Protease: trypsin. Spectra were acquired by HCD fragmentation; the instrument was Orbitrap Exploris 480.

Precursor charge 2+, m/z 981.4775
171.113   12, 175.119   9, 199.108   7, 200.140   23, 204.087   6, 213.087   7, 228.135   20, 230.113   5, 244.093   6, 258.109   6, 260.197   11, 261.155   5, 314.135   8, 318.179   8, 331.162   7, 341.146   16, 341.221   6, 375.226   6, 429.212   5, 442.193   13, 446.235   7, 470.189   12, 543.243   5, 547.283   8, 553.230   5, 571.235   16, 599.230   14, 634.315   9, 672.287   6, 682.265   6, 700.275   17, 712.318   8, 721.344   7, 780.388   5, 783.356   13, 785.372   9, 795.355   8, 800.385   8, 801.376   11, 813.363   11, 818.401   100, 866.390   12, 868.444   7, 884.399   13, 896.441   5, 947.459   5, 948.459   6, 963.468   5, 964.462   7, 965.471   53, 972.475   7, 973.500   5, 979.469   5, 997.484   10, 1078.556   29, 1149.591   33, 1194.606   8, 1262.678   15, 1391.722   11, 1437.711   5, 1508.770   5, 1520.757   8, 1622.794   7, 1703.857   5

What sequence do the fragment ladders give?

Precursor: m/z 981.4775; charge: 2+; neutral mass: 1960.940 Da.

y ladder as read from the C-terminus, with water plus a proton (19.018) as the base:
y2 261.155: +242.137 = a gap, perhaps E + L/I, or K + N
y3 318.179: +57.024 = G
y4 446.235: +128.056 = Q
y5 547.283: +101.048 = T
y6 634.315: +87.032 = S
y7 721.344: +87.029 = S
y8 818.401: +97.057 = P
y9 965.471: +147.070 = F
y10 1078.556: +113.085 = L/I
y11 1149.591: +71.035 = A
y12 1262.678: +113.087 = L/I
y13 1391.722: +129.044 = E
y14 1520.757: +129.035 = E
The last y ion falls 441.19 short of MH+, which corresponds to a gap, not read here

The b-ion series, read from the N-terminus, with a start of 1.007 (one proton):
b2 199.108: +198.101 = a gap, perhaps P + T
b3 314.135: +115.027 = D
b4 442.193: +128.058 = Q
b5 571.235: +129.042 = E
b6 700.275: +129.040 = E
b7 813.363: +113.088 = L/I
b8 884.399: +71.036 = A
b9 997.484: +113.085 = L/I

The steps fix <198.101>DQEELALFPSSTQG<242.137>, where a mass stands for residues that they leave open. Any L could be I.

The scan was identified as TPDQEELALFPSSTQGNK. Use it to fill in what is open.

The gap of 198.101 is TP, calculated 198.100.
The gap of 242.137 is NK, calculated 242.138.
Calculated mass 1960.938 Da; observed 1960.940 Da.

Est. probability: 99%
Labelled peaks: y_2 261.155 | y_3 318.179 | y_4 446.235 | y_5 547.283 | y_6 634.315 | y_7 721.344 | y_8 818.401 | y_9 965.471 | y_10 1078.556 | y_11 1149.591 | y_12 1262.678 | y_13 1391.722 | y_14 1520.757 | b_2 199.108 | b_3 314.135 | b_4 442.193 | b_5 571.235 | b_6 700.275 | b_7 813.363 | b_8 884.399 | b_9 997.484 | y_4-NH3 429.212 | y_8-H2O 800.385 | y_8-NH3 801.376 | y_9-H2O 947.459 | b_5-H2O 553.230 | b_6-H2O 682.265 | b_7-H2O 795.355 | b_8-H2O 866.390 | b_9-H2O 979.469 | a_2 171.113 | a_5 543.243 | a_6 672.287 | a_7 785.372 | parent-H2O++ 972.475 | int(PD) 213.087 | int(TQ) 230.113 | int(DQ) 244.093 | int(QE) 258.109 | int(PDQ) 341.146 | int(PDQE) 470.189 | int(PDQEE) 599.230 | int(PDQEEL) 712.318 | y_9-H2O isotope 948.459
Looks chimeric with: NILNADKSNLENYVDIK, 2+, precursor 982.01. Ions: b_2 228.135 | y_2 260.197 | b_3 341.221 | y_3 375.226 | y_10 1194.606 | y_14 1622.794